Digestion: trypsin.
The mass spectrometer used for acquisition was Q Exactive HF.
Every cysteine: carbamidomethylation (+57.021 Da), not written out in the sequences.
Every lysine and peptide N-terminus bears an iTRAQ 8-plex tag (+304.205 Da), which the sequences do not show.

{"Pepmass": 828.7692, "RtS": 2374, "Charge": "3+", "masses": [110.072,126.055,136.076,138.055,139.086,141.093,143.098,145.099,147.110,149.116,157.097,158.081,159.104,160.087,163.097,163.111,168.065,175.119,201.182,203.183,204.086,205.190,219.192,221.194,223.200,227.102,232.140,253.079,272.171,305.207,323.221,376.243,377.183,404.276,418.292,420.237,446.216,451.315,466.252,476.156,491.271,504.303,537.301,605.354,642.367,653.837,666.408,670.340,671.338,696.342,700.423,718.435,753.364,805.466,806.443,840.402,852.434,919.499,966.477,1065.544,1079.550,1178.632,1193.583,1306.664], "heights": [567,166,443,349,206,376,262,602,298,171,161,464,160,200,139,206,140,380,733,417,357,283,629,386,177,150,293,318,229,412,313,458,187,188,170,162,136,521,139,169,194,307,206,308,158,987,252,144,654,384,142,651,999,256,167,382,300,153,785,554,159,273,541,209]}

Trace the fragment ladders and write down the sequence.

The precursor, m/z 828.7692 with charge state 3+, has neutral mass 2483.286 Da.

Stepping through the y ions from the C-terminus, beginning from water plus a proton (19.018):
y1 175.119: +156.101 = R
y2 232.140: +57.021 = G
y? 696.342: +464.202 = residues not identified by this step
y? 753.364: +57.022 = G
y? 852.434: +99.070 = V
y? 966.477: +114.043 = N
y? 1065.544: +99.067 = V
y? 1178.632: +113.088 = L/I
Subtracting the last y ion from MH+: 1305.66 = residues not identified by this step

b series, N-terminal end first, starting from the mass of a proton (1.007):
b1 376.243: +375.236 = A with the terminal +304.21
b2 504.303: +128.060 = Q
b3 605.354: +101.051 = T
b4 718.435: +113.081 = L/I
b5 805.466: +87.031 = S
b? 1079.550: +274.084 = perhaps C(+57.02) + N (order unknown)
b? 1193.583: +114.033 = N
b? 1306.664: +113.081 = L/I

Reading, N- to C-terminus: AQTLS[274.084]NLLVNVG[464.202]GR (unresolved stretches are given as masses). Mass does not tell L from I, so L stands for either.

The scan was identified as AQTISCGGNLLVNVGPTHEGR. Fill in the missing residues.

Gap 274.084 -> C[Carbamidomethyl]GG (274.074)
Gap 464.202 -> PTHE (464.202)
Peptide mass: 2483.286 Da (calculated).

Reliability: high
Assignments:
y1 +R: 175.119
y2 +G: 232.140
y6: 696.342
y7 +G: 753.364
y7++: 377.183
y8 +V: 852.434
y9 +N: 966.477
y10 +V: 1065.544
y11 +L: 1178.632
y16++: 840.402
b1 +A: 376.243
b2 +Q: 504.303
b3 +T: 605.354
b4 +I: 718.435
b5 +S: 805.466
b8 +CGG: 1079.550
b9 +N: 1193.583
b10 +L: 1306.664
b4-H2O: 700.423
imm H: 110.072